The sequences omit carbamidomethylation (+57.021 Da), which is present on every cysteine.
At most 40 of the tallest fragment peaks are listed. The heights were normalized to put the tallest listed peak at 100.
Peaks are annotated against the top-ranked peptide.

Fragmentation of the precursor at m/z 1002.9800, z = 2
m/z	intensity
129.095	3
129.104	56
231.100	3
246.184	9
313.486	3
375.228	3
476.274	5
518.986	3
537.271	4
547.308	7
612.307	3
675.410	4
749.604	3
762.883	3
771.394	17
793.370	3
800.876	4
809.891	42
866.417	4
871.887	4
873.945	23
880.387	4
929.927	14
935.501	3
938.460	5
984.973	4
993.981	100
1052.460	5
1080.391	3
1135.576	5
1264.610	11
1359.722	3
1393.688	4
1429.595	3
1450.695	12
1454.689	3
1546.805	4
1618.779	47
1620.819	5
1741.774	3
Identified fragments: y1-H2O (129.104), a2 (231.100), y2 (246.184), y3 (375.228), y4 (476.274), b5-H2O (537.271), y5 (547.308), b6 (612.307), y6 (675.410), y15-H2O 2+ (800.876), y15 2+ (809.891), b16-NH3 2+ (871.887), y16 2+ (873.945), b16 2+ (880.387), b17 2+ (929.927), y8 (935.501), y17 2+ (938.460), parent-H2O 2+ (993.981), b10-H2O (1052.460), y10 (1135.576), y11 (1264.610), y12 (1393.688), y13 (1450.695), y15 (1618.779), b16-H2O (1741.774)
Call: EEKPAGEEAEMEKATEVK [99%]
Modifications: none; Theoretical neutral mass: 2003.9358 Da; Mass error: +4.8 ppm; Matched intensity: 86%; Neutral mass: 2003.945 Da

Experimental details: The origin of the sample is Homo sapiens. Digestion: trypsin. Fragmentation: HCD.